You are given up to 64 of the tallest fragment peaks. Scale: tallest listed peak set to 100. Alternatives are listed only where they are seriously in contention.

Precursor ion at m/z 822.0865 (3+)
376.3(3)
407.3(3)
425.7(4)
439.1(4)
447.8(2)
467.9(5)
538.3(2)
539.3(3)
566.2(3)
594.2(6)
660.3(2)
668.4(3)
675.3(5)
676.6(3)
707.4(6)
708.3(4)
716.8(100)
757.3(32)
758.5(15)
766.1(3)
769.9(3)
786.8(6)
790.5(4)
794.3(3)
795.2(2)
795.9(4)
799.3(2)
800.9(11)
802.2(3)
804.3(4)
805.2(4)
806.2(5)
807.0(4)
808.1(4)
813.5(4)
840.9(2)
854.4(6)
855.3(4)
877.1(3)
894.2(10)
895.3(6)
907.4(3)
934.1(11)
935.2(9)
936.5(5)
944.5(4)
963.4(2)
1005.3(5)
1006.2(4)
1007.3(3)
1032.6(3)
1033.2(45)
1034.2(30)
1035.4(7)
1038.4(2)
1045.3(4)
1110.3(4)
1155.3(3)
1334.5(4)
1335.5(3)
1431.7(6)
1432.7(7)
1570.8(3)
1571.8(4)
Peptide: [TMT6plex]-FGC[Carbamidomethyl]PWGVPPETIHPGNVQSR
Est. probability: 0.99
Competing matches: none in contention
Chemical formula: C108[13C]4H167N30[15N]O30S | Precursor mass error: +2.3 ppm | Share of listed intensity explained: 57% | Backbone bonds with an ion: 8 of 19 | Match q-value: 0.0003 | Organism: Homo sapiens | Residues the ladder does not order: F1-C3, P4-W5, P9-I12, G15-R20
Fragment annotation: a3+ 566.2, b3+ 594.2, y6+ 660.3, y13++ 716.8, y7+ 757.3, y14++ 766.1, y15++ 794.3, b13++ 854.4, y8+ 894.2, y8+ 13C 895.3, b6+ 934.1, b7+ 1033.2, b7+ 13C 1034.2, y12+ 1334.5, y12+ 13C 1335.5, y13+ 1431.7

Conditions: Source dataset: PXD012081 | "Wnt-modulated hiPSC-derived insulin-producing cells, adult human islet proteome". organism=Homo sapiens. Recorded for this sample: run type: fraction series; material: hiPSC-derived pancreatic endocrine cells and adult pancreatic islets (mixed in TMT pool); extract: basic pH reversed-phase peptide fraction. Protease for the digest: trypsin. The mass spectrometer used was Orbitrap Fusion, with CID as the fragmentation method. Low-resolution MS/MS; allow 0.5 m/z on fragment masses.